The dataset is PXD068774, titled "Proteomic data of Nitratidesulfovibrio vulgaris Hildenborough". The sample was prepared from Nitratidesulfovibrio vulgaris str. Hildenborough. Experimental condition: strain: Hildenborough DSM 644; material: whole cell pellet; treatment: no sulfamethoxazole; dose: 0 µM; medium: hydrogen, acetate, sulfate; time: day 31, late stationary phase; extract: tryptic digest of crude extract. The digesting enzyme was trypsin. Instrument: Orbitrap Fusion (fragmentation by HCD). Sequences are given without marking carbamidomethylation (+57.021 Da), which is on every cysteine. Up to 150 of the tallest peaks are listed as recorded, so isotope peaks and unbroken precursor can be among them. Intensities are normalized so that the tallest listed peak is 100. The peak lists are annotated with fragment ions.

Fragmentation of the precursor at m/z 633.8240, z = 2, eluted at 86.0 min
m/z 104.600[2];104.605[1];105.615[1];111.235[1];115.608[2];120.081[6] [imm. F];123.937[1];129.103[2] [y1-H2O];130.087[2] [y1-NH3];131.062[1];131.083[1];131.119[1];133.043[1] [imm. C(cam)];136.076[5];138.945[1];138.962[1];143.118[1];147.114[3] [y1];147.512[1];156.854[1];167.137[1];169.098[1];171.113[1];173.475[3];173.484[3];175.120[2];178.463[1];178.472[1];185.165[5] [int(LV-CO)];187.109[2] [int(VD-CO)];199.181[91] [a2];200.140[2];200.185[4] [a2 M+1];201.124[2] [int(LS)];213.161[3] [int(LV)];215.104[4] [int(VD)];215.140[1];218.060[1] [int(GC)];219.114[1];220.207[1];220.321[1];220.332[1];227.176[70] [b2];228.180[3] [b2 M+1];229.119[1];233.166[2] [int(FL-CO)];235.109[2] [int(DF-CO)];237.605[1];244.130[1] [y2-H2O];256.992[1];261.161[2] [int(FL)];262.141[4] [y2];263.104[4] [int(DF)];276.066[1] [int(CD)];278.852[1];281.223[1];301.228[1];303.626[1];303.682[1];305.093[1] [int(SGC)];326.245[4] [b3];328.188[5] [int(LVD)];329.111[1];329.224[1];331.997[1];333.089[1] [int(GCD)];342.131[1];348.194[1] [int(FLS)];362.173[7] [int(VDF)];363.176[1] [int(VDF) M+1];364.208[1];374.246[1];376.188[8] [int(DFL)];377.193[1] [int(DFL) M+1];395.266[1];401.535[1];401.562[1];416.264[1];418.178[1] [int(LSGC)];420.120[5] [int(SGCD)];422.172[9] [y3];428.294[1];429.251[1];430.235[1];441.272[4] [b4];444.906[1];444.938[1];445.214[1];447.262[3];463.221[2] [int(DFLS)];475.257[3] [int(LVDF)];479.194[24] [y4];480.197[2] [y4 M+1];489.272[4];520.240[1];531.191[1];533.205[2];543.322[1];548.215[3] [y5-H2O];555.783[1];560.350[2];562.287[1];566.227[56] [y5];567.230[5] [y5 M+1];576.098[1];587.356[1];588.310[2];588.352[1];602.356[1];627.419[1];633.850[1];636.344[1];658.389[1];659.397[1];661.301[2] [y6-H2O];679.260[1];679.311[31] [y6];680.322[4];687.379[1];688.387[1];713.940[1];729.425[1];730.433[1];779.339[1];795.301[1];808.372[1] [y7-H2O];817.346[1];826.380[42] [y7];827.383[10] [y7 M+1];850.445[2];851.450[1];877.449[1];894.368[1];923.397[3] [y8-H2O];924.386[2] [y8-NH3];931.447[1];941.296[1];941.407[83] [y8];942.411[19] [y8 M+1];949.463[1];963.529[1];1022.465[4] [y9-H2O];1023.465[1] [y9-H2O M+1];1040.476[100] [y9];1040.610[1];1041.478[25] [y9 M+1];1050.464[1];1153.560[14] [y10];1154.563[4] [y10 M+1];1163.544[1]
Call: LLVDFLSGCDK
Estimated probability: 99%
Elemental formula: C56H91N13O18S | Share of listed intensity explained: 89% | Bond coverage: 10 of 10 | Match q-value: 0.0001 | Order taken from the database: none